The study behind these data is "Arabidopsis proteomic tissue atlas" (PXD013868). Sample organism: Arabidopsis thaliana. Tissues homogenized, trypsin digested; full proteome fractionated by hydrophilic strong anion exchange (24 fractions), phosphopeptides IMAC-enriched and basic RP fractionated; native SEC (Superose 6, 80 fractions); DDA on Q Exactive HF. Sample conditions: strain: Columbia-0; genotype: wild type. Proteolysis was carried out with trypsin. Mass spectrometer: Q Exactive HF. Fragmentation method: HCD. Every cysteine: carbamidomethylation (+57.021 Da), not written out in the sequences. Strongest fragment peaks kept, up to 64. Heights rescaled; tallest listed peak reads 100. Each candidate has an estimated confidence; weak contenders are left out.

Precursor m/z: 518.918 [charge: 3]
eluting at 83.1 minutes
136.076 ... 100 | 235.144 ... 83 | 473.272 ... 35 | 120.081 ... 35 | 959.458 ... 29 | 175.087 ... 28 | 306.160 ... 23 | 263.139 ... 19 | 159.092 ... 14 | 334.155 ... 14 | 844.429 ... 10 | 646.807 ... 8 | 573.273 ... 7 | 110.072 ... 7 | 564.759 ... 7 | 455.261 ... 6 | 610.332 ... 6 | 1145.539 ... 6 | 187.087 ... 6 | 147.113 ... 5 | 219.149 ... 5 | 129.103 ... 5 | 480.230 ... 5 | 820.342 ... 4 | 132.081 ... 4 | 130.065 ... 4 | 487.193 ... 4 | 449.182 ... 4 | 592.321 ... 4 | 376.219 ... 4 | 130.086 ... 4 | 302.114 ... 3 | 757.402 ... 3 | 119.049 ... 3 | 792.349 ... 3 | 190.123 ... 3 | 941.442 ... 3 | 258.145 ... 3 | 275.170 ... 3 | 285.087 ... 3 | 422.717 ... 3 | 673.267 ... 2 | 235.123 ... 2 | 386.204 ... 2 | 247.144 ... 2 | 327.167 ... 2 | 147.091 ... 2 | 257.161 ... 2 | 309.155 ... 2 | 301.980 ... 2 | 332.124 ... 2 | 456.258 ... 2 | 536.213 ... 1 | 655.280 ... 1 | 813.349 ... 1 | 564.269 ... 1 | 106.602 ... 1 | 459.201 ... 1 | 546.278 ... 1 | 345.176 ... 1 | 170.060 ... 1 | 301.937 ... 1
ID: YVFWDSFHPTQK (high, 99%)
Mods: none | Formula: C76H99N17O19 | Bonds covered: 10 of 11 | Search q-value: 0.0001
Marked peaks:
136.076 ... 100 = immonium Y | 235.144 ... 83 = a2 | 473.272 ... 35 = y4 | 120.081 ... 35 = immonium F | 959.458 ... 29 = y8 | 175.087 ... 28 = n/a | 306.160 ... 23 = int FW-CO | 263.139 ... 19 = b2 | 159.092 ... 14 = immonium W | 334.155 ... 14 = int FW | 844.429 ... 10 = y7 | 646.807 ... 8 = y10²⁺ | 573.273 ... 7 = y9²⁺ | 110.072 ... 7 = immonium H | 564.759 ... 7 = y9-NH3²⁺ | 455.261 ... 6 = y4-H2O | 610.332 ... 6 = y5 | 1145.539 ... 6 = y9 | 187.087 ... 6 = n/a | 147.113 ... 5 = y1 | 219.149 ... 5 = int VF-CO | 129.103 ... 5 = y1-H2O | 480.230 ... 5 = y8²⁺ | 820.342 ... 4 = n/a | 132.081 ... 4 = n/a | 130.065 ... 4 = n/a | 487.193 ... 4 = int DSFH | 449.182 ... 4 = int FWD | 592.321 ... 4 = y5-H2O | 376.219 ... 4 = y3 | 130.086 ... 4 = y1-NH3 | 302.114 ... 3 = int WD | 757.402 ... 3 = y6 | 119.049 ... 3 = n/a | 792.349 ... 3 = n/a | 190.123 ... 3 = n/a | 941.442 ... 3 = y8-H2O | 258.145 ... 3 = y2-NH3 | 275.170 ... 3 = y2 | 285.087 ... 3 = n/a | 422.717 ... 3 = y7²⁺ | 673.267 ... 2 = n/a | 235.123 ... 2 = n/a | 386.204 ... 2 = n/a | 247.144 ... 2 = int VF | 327.167 ... 2 = int PTQ | 147.091 ... 2 = n/a | 257.161 ... 2 = y2-H2O | 309.155 ... 2 = int PTQ-H2O | 301.980 ... 2 = n/a | 332.124 ... 2 = n/a | 456.258 ... 2 = n/a | 536.213 ... 1 = int FWDS | 655.280 ... 1 = n/a | 813.349 ... 1 = n/a | 564.269 ... 1 = y9-H2O²⁺ | 106.602 ... 1 = n/a | 459.201 ... 1 = n/a | 546.278 ... 1 = n/a | 345.176 ... 1 = n/a | 170.060 ... 1 = n/a | 301.937 ... 1 = n/a